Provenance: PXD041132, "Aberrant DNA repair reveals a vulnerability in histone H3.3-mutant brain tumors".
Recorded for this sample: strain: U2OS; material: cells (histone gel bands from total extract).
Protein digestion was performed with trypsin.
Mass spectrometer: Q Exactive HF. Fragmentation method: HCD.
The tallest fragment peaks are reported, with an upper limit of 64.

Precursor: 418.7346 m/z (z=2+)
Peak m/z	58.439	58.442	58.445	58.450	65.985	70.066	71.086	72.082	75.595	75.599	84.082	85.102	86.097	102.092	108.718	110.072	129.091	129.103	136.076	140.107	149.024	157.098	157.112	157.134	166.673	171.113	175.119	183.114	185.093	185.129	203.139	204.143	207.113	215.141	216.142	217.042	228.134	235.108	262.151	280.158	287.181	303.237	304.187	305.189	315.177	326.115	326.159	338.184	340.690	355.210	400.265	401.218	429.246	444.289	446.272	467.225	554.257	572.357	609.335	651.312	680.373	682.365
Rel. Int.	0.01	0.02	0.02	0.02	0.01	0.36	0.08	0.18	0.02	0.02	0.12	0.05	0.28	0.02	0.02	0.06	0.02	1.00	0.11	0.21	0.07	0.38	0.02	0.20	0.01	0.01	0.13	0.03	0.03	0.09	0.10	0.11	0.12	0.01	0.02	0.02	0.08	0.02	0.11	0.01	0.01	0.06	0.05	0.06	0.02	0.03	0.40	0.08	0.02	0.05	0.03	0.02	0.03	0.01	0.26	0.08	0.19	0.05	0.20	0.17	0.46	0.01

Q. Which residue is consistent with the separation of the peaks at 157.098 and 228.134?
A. They sit 71.036 apart, and that matches alanine (A) (residue mass 71.037).

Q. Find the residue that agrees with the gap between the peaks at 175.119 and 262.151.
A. It works out to 87.032, which fits serine (S) (residue mass 87.032).

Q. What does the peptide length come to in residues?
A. Its length is 7 residues.

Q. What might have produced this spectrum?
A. GVAYK[Propionyl]SR - 0.90

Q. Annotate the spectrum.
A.
ion	m/z
Imm-V	72.082
a(2)	129.103
Imm-Y	136.076
b(2)	157.098
int. VA	171.113
y(1)	175.119
int. AY-CO	207.113
b(3)	228.134
int. AY	235.108
y(2)	262.151
y(5)++	340.690
y(3)-NH3	429.246
y(3)	446.272
y(4)	609.335
y(5)	680.373

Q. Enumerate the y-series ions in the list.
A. y1, y2, y3, y4 and y5.